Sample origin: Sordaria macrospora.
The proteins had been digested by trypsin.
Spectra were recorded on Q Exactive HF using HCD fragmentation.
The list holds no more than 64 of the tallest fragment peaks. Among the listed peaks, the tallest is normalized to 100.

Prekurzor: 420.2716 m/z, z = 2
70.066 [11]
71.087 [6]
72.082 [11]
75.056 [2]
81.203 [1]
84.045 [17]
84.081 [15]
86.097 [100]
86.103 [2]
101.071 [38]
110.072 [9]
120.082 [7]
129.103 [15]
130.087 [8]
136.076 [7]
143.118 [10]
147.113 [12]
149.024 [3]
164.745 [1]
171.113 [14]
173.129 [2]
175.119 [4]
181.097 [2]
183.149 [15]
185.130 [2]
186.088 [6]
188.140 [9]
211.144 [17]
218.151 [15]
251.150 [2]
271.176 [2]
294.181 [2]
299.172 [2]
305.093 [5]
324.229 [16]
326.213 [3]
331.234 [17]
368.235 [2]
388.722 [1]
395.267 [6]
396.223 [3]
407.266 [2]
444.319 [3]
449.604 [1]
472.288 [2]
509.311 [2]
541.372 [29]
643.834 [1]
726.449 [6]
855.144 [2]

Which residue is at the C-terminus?
Lysine, i.e. K.

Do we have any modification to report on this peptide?
None.

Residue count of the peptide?
It contains 8 residues.

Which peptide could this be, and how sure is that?
LGQPILAK
Confidence in the match: 99%

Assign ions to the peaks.
70.066 is imm(P), 84.045 is imm(Q-NH3), 84.081 is imm(K-NH3), 86.097 is imm(L/I), 101.071 is imm(Q), 129.103 is y1-H2O, 130.087 is y1-NH3, 143.118 is a2, 147.113 is y1, 171.113 is b2, 183.149 is internal-PI-CO, 185.130 is internal-LA, 186.088 is internal-GQ, 211.144 is internal-PI, 218.151 is y2, 271.176 is a3, 299.172 is b3, 324.229 is internal-PIL, 331.234 is y3, 395.267 is internal-PILA, 396.223 is b4, 444.319 is y4, 509.311 is b5, 541.372 is y5, 726.449 is y7

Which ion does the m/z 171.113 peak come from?
The peak at m/z 171.113 comes from b2, that is, the first 2 residues (LG), charge 1+.

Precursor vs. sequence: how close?
The theoretical value, m/z 420.2711, yields a relative error of +1.2 ppm.

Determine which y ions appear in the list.
y1, y2, y3, y4, y5 and y7.

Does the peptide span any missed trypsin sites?
There are none.